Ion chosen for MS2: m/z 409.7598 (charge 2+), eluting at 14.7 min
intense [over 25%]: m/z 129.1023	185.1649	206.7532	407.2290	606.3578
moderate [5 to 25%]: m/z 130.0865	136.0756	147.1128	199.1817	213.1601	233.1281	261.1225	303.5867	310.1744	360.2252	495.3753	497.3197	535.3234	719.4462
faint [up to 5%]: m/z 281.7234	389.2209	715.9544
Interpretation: VLAKPYK
P(correct): 99%
Close rivals: none
Monoisotopic mass: 817.5062 Da | Explained intensity: 74% | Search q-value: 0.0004 | Order not shown by the fragments: none
Ions assigned: 407.2290 y3, 129.1023 y1-H2O, 185.1649 a2, 606.3578 y5, 147.1128 y1, 233.1281 int. PY-CO, 261.1225 int. PY, 719.4462 y6, 360.2252 y6^2, 310.1744 y2, 213.1601 b2, 136.0756 Imm-Y, 535.3234 y4, 130.0865 y1-NH3, 389.2209 y3-H2O

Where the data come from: The sample was prepared from Pyrococcus furiosus. Conditions of this sample: material: His-tag affinity eluate from cell lysate; genotype: His-tagged rpoD (RNA polymerase subunit D); treatment: pulldown bait: His-tagged RNA polymerase; time: 12 hours growth; medium: half-strength SME with yeast extract, peptone, pyruvate; setting: 95 °C, anaerobic. Cleavage enzyme: trypsin. Spectra from Q Exactive HF.